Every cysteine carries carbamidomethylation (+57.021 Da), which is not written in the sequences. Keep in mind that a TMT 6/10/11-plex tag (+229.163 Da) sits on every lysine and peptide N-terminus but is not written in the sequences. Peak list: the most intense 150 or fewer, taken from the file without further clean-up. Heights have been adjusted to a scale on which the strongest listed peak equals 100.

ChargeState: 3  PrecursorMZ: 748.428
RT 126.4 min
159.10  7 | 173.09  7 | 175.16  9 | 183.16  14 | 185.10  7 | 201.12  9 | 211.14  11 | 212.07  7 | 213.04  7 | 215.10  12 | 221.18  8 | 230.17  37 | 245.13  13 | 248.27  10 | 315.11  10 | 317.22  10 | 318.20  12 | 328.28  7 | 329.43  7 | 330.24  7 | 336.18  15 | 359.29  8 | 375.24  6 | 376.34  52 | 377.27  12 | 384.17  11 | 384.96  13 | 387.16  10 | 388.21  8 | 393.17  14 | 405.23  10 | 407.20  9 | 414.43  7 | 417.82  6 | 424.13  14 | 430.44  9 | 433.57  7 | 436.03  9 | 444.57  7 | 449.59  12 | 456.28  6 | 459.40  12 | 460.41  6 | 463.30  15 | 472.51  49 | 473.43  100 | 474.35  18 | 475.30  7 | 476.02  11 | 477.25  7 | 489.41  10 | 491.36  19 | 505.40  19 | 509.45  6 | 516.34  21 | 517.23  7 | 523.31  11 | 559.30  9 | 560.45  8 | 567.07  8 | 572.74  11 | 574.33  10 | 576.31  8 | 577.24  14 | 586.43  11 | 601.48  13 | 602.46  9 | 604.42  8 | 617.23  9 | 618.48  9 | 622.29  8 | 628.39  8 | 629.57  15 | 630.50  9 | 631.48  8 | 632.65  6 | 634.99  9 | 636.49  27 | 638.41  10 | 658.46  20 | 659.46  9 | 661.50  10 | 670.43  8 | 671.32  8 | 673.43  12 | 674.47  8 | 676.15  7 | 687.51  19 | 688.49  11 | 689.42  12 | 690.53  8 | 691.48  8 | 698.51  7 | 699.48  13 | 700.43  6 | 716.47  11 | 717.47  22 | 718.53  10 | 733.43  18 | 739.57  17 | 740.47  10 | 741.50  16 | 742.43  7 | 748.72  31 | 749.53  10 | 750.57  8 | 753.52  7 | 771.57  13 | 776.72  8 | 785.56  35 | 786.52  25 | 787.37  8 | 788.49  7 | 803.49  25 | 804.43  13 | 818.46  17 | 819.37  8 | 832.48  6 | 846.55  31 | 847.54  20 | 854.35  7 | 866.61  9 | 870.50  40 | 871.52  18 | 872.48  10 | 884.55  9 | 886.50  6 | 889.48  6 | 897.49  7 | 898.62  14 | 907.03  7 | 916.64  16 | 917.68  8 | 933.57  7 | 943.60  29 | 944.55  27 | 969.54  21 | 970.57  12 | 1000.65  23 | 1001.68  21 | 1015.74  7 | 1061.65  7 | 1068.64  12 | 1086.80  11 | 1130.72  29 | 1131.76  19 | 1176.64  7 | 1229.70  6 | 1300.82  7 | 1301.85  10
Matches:
* SAAGLSSLVDLGPPLMEK: 0.99
Share of listed intensity explained: 29% | Cleavages seen: 15 of 17 | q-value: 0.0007 | Source protein: Sickle tail protein homolog (KIAA1217, Q5T5P2) | Species: Homo sapiens | Precursor neutral mass: 2242.262 Da | Residues the ladder does not order: L5-S6
Peak assignments:
m/z 376.34: y1
m/z 505.40: y2
m/z 636.49: y3
m/z 375.24: y4(2+)
m/z 846.55: y5
m/z 943.60: y6
m/z 472.51: y6(2+)
m/z 1000.65: y7
m/z 317.22: b1
m/z 459.40: b3
m/z 230.17: b3(2+)
m/z 516.34: b4
m/z 716.47: b6
m/z 803.49: b7
m/z 916.64: b8
m/z 1015.74: b9
m/z 1130.72: b10
m/z 1300.82: b12
m/z 698.51: b6-18
m/z 785.56: b7-18
m/z 898.62: b8-18
m/z 601.48: a5
m/z 377.27: y1 iso1
m/z 517.23: b4 iso1
m/z 804.43: b7 iso1
m/z 847.54: y5 iso1
m/z 917.68: b8 iso1
m/z 1131.76: b10 iso1

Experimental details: The material is from Homo sapiens. Protease used: trypsin. The instrument was Orbitrap Fusion, and the fragmentation method was HCD. MS2 resolution: low (0.5 m/z tolerance).